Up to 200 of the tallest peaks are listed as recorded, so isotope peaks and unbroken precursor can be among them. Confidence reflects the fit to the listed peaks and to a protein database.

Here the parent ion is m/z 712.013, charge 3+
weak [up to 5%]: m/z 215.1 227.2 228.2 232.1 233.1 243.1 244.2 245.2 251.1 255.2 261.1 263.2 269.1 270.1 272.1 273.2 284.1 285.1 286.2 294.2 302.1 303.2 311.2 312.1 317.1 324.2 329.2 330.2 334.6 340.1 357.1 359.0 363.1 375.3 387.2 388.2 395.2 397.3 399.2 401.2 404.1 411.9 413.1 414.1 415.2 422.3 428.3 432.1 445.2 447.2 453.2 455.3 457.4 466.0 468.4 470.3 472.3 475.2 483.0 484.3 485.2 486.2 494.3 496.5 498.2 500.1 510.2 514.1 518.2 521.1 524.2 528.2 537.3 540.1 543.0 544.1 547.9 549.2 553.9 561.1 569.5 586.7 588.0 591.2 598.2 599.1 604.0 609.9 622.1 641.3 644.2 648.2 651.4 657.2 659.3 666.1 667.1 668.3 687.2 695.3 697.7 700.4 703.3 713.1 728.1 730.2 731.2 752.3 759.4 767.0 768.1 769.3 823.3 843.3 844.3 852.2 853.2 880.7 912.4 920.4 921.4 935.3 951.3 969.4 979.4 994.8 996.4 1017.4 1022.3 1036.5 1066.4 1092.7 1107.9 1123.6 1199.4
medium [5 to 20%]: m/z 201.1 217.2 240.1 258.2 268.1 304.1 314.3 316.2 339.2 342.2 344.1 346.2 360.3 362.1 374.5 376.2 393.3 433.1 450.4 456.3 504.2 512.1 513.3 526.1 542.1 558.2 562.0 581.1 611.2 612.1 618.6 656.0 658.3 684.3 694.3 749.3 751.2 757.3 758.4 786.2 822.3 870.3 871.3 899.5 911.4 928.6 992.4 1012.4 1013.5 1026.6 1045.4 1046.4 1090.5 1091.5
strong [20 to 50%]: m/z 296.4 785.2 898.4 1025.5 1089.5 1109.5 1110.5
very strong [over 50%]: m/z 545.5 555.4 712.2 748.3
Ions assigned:
  342.2 b3+
  360.3 y3+
  393.3 b7++
  413.1 b4+
  468.4 y8++
  475.2 y4+
  542.1 b5+
  545.5 y10++
  748.3 b14-H2O++ or b14-NH3++
  751.2 y6+
  752.3 y6+ iso1
  785.2 b7+
  786.2 b7+ iso1
  822.3 y7+
  823.3 y7+ iso1
  898.4 b8+
  899.5 b8+ iso1
  935.3 y8+
  992.4 y9+
  1045.4 b9+
  1046.4 b9+ iso1
  1089.5 y10+
  1090.5 y10+ iso1
Candidates, best first:
#1 HGFAEWGLFPGIAEM[Oxidation]DGKR: 99%
Calculated monoisotopic mass: 2133.0102 Da | Matched intensity: 23% | Bond coverage: 12 of 18 | Protein: Putative phosphinothricin acetyltransferase YwnH (ywnH, P71043) | Protein positions: 134-152 | Neutral mass: 2133.017 Da | Order taken from the database: H1-F3, W6-G7, E14-M15, G17-R19

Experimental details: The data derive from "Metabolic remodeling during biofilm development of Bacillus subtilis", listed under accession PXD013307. Organism of origin: Bacillus subtilis subsp. subtilis NCIB 3610 = ATCC 6051 = DSM 10. Proteins were cut into peptides with trypsin. Ion dissociation was performed by HCD. Expect fragment mass errors of up to 0.5 m/z.